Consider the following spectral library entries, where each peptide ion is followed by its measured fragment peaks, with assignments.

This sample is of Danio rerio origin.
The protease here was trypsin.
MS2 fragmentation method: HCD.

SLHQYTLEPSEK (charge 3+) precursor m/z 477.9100
155.093	32	?
157.097	42	int PS-CO
167.082	81	int PS-H2O
173.129	201	a2
181.098	44	?
185.093	64	int PS
187.145	65	int TL-CO
189.088	40	int SE-CO
199.072	30	int SE-H2O
201.124	45	b2
209.093	46	?
215.140	77	int TL
217.083	61	int SE
227.222	69	?
230.624	171	y4++
240.135	63	?
243.135	58	int LE
249.099	25	?
251.151	33	int LH
258.145	168	y2-H2O
266.125	165	int HQ
268.130	43	?
276.156	144	y2
286.140	27	y5-H2O++
292.645	61	?
296.125	149	int EPS-H2O
301.159	175	?
314.135	114	int EPS
320.171	96	b3-H2O
332.146	59	?
334.164	35	?
338.183	222	b3
342.678	88	?
343.169	67	?
345.178	66	y3-H2O
351.683	75	?
355.209	93	?
356.676	57	b6-H2O++
363.188	319	y3
365.680	44	b6++
373.173	60	?
379.210	26	int LHQ
399.220	52	?
401.194	25	?
411.179	29	?
429.190	33	int HQY
442.231	128	y4-H2O
460.241	999	y4
466.242	242	b4
512.226	77	?
530.238	31	int HQYT
571.274	318	y5-H2O
589.284	136	y5
601.313	61	a5
625.311	29	?
629.306	150	b5
686.324	35	?
695.320	31	?
702.368	157	y6
712.343	283	b6-H2O
730.353	194	b6
803.418	28	y7
825.428	57	b7-H2O
843.443	41	b7
Confidence: 99%

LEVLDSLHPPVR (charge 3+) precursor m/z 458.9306
152.107	16	?
170.118	16	?
173.129	13	int SL-CO
175.120	96	y1
183.113	49	int SL-H2O
185.165	153	int VL-CO
197.129	30	int PV
201.124	141	int SL
203.067	18	int DS
211.108	16	int EV-H2O
213.160	60	int VL
215.140	505	a2
223.156	13	int LH-CO
227.219	26	?
229.119	102	int EV
234.651	58	y4++
235.120	12	int HP
243.135	341	b2
251.151	12	int LH
298.140	45	int LDS-H2O
303.180	123	y5++
311.208	14	?
312.193	22	?
316.152	57	int LDS
324.193	16	b3-H2O
328.188	35	int VLD
338.184	25	int SLH
342.203	29	b3
354.215	16	y3-NH3
359.722	14	y6++
371.241	79	y3
397.209	25	?
403.239	65	y7++
408.262	27	?
411.225	20	?
415.220	37	int VLDS
425.214	24	?
439.218	14	?
450.284	21	y4-H2O
451.267	75	y4-NH3
453.210	45	int DSLH
460.752	97	y8++
468.294	999	y4
500.310	15	?
508.290	14	y9-H2O++
517.294	159	y9++
526.252	24	?
538.300	59	?
566.294	45	?
566.829	80	y10++
588.325	15	y5-NH3
605.353	284	y5
622.346	25	y11-H2O++
631.350	18	y11++
637.369	40	?
665.363	48	?
718.439	71	y6
776.393	14	?
794.406	14	?
805.470	146	y7
902.485	13	y8-H2O
903.472	22	y8-NH3
920.497	304	y8
1033.582	108	y9
Confidence: 99%

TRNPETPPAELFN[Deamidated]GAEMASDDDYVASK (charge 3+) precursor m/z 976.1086
227.212	51	?
227.228	147	?
234.146	177	y2
241.130	61	b2-NH3
244.094	46	int N[Deamidated]GA
258.156	72	b2
263.104	46	int FN[Deamidated]
266.151	79	int PPA
305.183	327	y3
320.125	68	int FN[Deamidated]G
372.199	131	b3
395.193	258	int PPAE
398.702	44	b7++
404.251	166	y4
447.229	61	b8++
482.747	88	b9++
508.278	103	int PPAEL
538.265	47	b10-H2O++
547.269	299	b10++
567.314	149	y5
594.807	44	b11-H2O++
596.186	60	?
598.296	253	b5
603.810	158	b11++
655.310	137	?
667.223	47	?
671.350	164	a6
673.324	43	int PAELFN[Deamidated]
677.347	59	b12++
681.334	194	b6-H2O
699.344	999	b6
725.360	46	?
734.860	46	b13++
763.374	127	b14++
770.374	292	?
789.884	55	b15-H2O++
797.370	119	y7
798.889	85	b15++
827.398	58	?
863.408	87	b16++
898.435	50	?
912.398	153	y8
964.489	204	b9
999.427	466	y9
1027.481	121	?
1065.534	52	a10
1070.466	453	y10
1093.531	616	b10
1114.495	112	y21++
1158.518	44	?
1178.614	79	a11
1201.507	368	y11
1206.614	325	b11
1312.538	61	y12-H2O
1330.551	231	y12
1353.681	71	b12
1401.594	58	y13
1458.607	269	y14
1468.711	170	b13
1525.733	48	b14
1573.636	158	y15
1596.758	46	b15
1720.703	79	y16
1725.812	48	b16
Confidence: 99%

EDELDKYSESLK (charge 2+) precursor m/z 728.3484
159.092	60	?
173.129	61	?
181.061	97	?
197.129	63	?
199.072	235	?
215.139	67	int EL-CO
217.083	246	a2
226.119	130	?
227.067	477	b2-H2O
227.219	258	?
243.134	84	int EL
244.130	180	int DK
245.078	641	b2
260.197	267	y2
320.124	55	?
328.115	132	?
338.099	68	?
347.230	392	y3
356.110	392	b3-H2O
358.162	69	int DEL
374.120	665	b3
423.187	77	?
441.198	98	?
469.194	79	b4-H2O
476.273	82	y4
485.248	116	y8++
487.206	60	b4
541.791	238	y9++
545.293	54	y5-H2O
563.305	445	y5
584.222	83	b5-H2O
595.275	58	?
597.308	277	y10-H2O++
602.233	71	b5
606.312	392	y10++
623.273	56	?
663.825	215	y11++
692.295	62	?
708.358	98	y6-H2O
710.327	58	?
719.343	901	prec-H2O++
726.369	771	y6
730.329	61	b6
736.357	66	?
805.378	71	?
823.386	118	?
854.463	579	y7
857.370	84	?
875.381	173	b7-H2O
893.391	142	b7
936.469	62	?
951.479	80	y8-H2O
962.412	83	b8-H2O
969.492	999	y8
980.428	65	b8
1082.576	406	y9
1091.460	98	b9-H2O
1109.463	81	b9
1160.480	77	?
1178.491	136	b10-H2O
1193.612	54	y10-H2O
1196.501	146	b10
1211.618	214	y10
1309.590	69	b11
Confidence: 99%

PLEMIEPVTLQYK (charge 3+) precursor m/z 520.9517
169.134	579	int PV-CO
173.129	61	int VT-CO
175.120	54	?
183.150	320	a2
187.108	55	?
187.145	155	int TL-CO
197.129	235	int PV
201.124	91	int VT
211.145	338	b2
215.140	113	int TL
217.138	54	?
222.121	41	?
227.222	127	?
242.151	99	int LQ
243.135	131	int LE
244.167	39	?
247.108	50	?
260.198	37	?
261.091	77	int EM
264.135	41	int QY-CO
280.166	53	int PVT-H2O
292.130	43	int QY
296.198	49	?
298.177	138	int PVT
310.177	292	y2
340.187	999	b3
343.199	164	int TLQ
374.175	93	int LEM
383.230	62	?
385.713	41	?
393.251	41	?
395.230	56	?
411.260	54	int PVTL
413.227	71	?
415.744	41	y7-H2O++
420.225	156	y3-H2O
421.207	211	y3-NH3
424.748	195	y7++
428.288	43	?
438.235	185	y3
443.233	151	a4
451.222	74	?
460.216	209	?
471.228	940	b4
473.228	40	?
503.220	42	int EMIE
506.261	50	int TLQY
539.319	103	int PVTLQ
551.320	189	y4
556.318	152	a5
584.313	273	b5
600.271	80	?
625.305	104	?
652.368	903	y5
685.361	75	a6
695.346	37	b6-H2O
713.355	329	b6
751.437	280	y6
830.481	47	y7-H2O
844.496	38	?
845.492	47	?
848.490	474	y7
861.335	51	?
959.527	40	y8-H2O
Confidence: 99%